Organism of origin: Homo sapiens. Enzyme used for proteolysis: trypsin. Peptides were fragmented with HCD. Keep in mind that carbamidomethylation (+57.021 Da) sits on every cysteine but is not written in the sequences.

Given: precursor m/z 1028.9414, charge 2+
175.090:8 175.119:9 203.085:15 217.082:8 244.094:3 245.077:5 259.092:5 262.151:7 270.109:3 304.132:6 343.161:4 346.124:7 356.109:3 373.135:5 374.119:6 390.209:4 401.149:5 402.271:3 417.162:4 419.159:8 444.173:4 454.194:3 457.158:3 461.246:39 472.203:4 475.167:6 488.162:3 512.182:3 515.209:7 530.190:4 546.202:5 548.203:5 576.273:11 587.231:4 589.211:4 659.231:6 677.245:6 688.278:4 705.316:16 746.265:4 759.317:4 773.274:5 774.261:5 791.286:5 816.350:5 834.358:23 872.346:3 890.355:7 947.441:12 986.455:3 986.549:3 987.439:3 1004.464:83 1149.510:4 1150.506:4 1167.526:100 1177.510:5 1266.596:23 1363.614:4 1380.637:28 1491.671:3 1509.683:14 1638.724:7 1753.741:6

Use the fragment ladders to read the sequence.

Precursor (2+) at m/z 1028.9414: neutral mass 2055.868 Da.

y series, read from the C-terminus, starting from water plus a proton (19.018):
y1 175.119: +156.101 = R
y2 262.151: +87.032 = S
y3 390.209: +128.058 = Q
y4 461.246: +71.037 = A
y5 576.273: +115.027 = a gap consistent with D
y6 705.316: +129.043 = E
y7 834.358: +129.042 = E
y8 947.441: +113.083 = L/I
y9 1004.464: +57.023 = G
y10 1167.526: +163.062 = Y
y11 1266.596: +99.070 = V
y12 1380.637: +114.041 = N
y13 1509.683: +129.046 = E
y14 1638.724: +129.041 = E
y15 1753.741: +115.017 = D
The last y ion falls 303.13 short of MH+, which corresponds to a gap (could be M(+15.99) + R, in either order)

b series, reading in from the N-terminus, initial value a proton (1.007):
b2 203.085: +202.078 = a gap (could be A + M, or D + S, or T + T, in either order)
b3 304.132: +101.047 = T
b4 419.159: +115.027 = D
b5 548.203: +129.044 = E
b6 677.245: +129.042 = E
b7 791.286: +114.041 = N
b8 890.355: +99.069 = V

From these steps alone: [202.078 Da]TDEENVYGLEE[115.027 Da]AQSR. I and L are not distinguished.

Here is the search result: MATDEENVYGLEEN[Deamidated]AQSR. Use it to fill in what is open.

The gap of 202.078 is MA, calculated 202.078.
The gap of 115.027 is N[Deamidated], calculated 115.027.
The peptide's calculated mass is 2055.869 Da.

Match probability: 99%
Fragment assignments: [(175.090, "a2"), (175.119, "y1"), (203.085, "b2"), (217.082, "int TD"), (244.094, "int EN"), (245.077, "int DE"), (259.092, "int EE"), (262.151, "y2"), (304.132, "b3"), (343.161, "int ENV"), (346.124, "int TDE"), (356.109, "int DEE-18"), (373.135, "int EEN"), (374.119, "int DEE"), (390.209, "y3"), (401.149, "b4-18"), (417.162, "int ATDE"), (419.159, "b4"), (444.173, "int EN[Deamidated]AQ"), (461.246, "y4"), (472.203, "int EENV"), (475.167, "int TDEE"), (488.162, "int DEEN"), (530.190, "b5-18"), (548.203, "b5"), (576.273, "y5"), (659.231, "b6-18"), (677.245, "b6"), (705.316, "y6"), (773.274, "b7-18"), (774.261, "b7-17"), (791.286, "b7"), (816.350, "y7-18"), (834.358, "y7"), (872.346, "b8-18"), (890.355, "b8"), (947.441, "y8"), (986.455, "y9-18"), (987.439, "y9-17"), (1004.464, "y9"), (1149.510, "y10-18"), (1150.506, "y10-17"), (1167.526, "y10"), (1266.596, "y11"), (1363.614, "y12-17"), (1380.637, "y12"), (1491.671, "y13-18"), (1509.683, "y13"), (1638.724, "y14"), (1753.741, "y15")]